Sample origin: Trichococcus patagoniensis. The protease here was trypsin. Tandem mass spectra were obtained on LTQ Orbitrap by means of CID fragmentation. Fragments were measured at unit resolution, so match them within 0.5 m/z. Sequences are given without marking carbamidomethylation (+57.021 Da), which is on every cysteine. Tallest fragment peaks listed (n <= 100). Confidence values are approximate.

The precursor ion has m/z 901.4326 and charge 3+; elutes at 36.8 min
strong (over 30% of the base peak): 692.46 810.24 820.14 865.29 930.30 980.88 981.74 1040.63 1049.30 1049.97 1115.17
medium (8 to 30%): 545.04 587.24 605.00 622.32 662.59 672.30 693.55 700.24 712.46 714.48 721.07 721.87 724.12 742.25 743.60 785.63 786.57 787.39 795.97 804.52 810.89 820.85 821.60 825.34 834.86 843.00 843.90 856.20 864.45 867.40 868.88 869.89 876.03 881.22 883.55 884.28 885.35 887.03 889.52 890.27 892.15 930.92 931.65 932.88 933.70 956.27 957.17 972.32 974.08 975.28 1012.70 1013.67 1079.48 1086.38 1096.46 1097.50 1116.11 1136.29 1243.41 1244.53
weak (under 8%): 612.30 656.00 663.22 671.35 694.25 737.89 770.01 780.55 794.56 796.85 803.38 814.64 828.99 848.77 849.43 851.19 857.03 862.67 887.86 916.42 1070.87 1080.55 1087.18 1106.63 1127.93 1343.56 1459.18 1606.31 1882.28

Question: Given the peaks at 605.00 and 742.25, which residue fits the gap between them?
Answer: A difference of 137.25 is observed; it matches histidine (H), residue mass 137.06.

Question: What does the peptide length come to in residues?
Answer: 23 residues in total.

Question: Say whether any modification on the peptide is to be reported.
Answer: No, there is none to report.

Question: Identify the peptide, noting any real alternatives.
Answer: TGDAEMHTMPTSTVFYLKFNQQR
Assignment confidence: 99%

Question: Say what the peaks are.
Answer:
mz,ion
545.04,y4
605.00,b6
622.32,y9^2
692.46,y5
693.55,y5 isotope
724.12,b7-H2O
742.25,b7
810.24,y20^3
820.14,y6
848.77,y21^3
865.29,y14^2
885.35,b16^2
916.42,y7-NH3
930.30,y15^2
956.27,b9-H2O
974.08,b9
975.28,b9 isotope
980.88,y16^2
1049.97,y17^2
1079.48,b19^2 or y8-NH3
1096.46,y8
1097.50,y8 isotope
1115.17,y18^2
1136.29,b20^2
1243.41,y9
1244.53,y9 isotope

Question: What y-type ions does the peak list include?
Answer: y4, y5, y6, y8, y9, y14, y15, y16, y17, y18, y20 and y21.

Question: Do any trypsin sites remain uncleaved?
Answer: Yes; the enzyme missed 1, after K18.

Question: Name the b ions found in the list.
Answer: b6, b7, b9, b16 and b20.